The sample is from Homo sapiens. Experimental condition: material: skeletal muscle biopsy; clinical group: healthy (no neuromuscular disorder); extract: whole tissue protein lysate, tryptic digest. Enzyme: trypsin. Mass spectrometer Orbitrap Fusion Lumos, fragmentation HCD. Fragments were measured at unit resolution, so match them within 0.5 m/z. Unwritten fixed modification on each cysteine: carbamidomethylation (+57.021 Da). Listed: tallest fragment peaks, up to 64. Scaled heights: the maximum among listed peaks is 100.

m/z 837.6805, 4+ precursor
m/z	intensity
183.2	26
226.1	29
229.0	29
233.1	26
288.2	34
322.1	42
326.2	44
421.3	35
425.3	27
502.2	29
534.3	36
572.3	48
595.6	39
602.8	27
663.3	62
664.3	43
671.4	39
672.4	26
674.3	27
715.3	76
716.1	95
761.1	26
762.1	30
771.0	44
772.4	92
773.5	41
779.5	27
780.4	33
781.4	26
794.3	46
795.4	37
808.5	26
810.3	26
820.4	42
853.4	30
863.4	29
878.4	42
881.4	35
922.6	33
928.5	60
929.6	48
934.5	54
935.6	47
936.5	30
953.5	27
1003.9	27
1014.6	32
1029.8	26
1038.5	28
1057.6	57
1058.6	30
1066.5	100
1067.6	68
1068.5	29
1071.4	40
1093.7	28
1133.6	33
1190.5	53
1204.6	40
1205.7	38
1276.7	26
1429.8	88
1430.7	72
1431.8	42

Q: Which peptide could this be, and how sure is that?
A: ALHVLEMSANPLDNNGIEPGAFEGVTVFHIR 99%

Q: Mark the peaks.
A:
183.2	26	n/a
226.1	29	n/a
229.0	29	n/a
233.1	26	n/a
288.2	34	y2
322.1	42	b3
326.2	44	n/a
421.3	35	b4
425.3	27	y3
502.2	29	n/a
534.3	36	b5 or b10^2
572.3	48	y4
595.6	39	n/a
602.8	27	y10^2
663.3	62	b6
664.3	43	n/a
671.4	39	y5
672.4	26	n/a
674.3	27	n/a
715.3	76	n/a
716.1	95	n/a
761.1	26	n/a
762.1	30	n/a
771.0	44	n/a
772.4	92	y6
773.5	41	y6 iso1
779.5	27	n/a
780.4	33	n/a
781.4	26	n/a
794.3	46	b7
795.4	37	n/a
808.5	26	n/a
810.3	26	b15^2
820.4	42	n/a
853.4	30	n/a
863.4	29	b8-H2O
878.4	42	n/a
881.4	35	b8
922.6	33	n/a
928.5	60	y8
929.6	48	n/a
934.5	54	b9-H2O
935.6	47	n/a
936.5	30	n/a
953.5	27	n/a
1003.9	27	n/a
1014.6	32	n/a
1029.8	26	n/a
1038.5	28	a10
1057.6	57	y9
1058.6	30	y9 iso1
1066.5	100	b10
1067.6	68	b10 iso1
1068.5	29	n/a
1071.4	40	n/a
1093.7	28	n/a
1133.6	33	n/a
1190.5	53	n/a
1204.6	40	y10
1205.7	38	y10 iso1
1276.7	26	b12
1429.8	88	y13
1430.7	72	y13 iso1
1431.8	42	n/a

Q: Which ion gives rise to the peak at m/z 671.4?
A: m/z: 671.4 | Ion: y5 | Description: the last 5 residues (VFHIR), charge 1+

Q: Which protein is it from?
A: Asporin (ASPN, Q9BXN1), residues 196 to 226.